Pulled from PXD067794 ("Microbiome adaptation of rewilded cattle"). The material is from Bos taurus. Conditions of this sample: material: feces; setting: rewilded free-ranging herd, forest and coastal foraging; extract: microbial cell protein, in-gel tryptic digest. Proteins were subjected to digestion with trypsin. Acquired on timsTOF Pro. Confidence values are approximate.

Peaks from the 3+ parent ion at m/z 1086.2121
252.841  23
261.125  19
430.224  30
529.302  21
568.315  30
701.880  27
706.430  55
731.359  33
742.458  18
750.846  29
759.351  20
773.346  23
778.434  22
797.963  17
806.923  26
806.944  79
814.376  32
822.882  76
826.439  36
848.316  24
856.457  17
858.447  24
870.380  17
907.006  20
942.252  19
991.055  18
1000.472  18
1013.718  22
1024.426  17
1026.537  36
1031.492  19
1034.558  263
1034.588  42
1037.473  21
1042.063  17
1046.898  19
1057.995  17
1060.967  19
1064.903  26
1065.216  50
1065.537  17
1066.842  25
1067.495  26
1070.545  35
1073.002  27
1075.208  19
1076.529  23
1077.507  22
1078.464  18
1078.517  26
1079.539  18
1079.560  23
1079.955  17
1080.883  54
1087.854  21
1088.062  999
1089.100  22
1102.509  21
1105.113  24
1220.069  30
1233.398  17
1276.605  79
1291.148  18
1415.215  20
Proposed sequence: (cam)-TTGIVM(ox)DSGDGVTHTVPIYEGYALPHAILR
ID confidence: unlikely, 25%
Measured neutral mass: 3255.614 Da
Peak identities:
430.224	b4
529.302	b5
701.880	y12^2+
706.430	y6
773.346	b15^2+
806.944	y14^2+
822.882	b16^2+
907.006	y16^2+
1000.472	b19-18^2+
1102.509	b21^2+
1291.148	y24^2+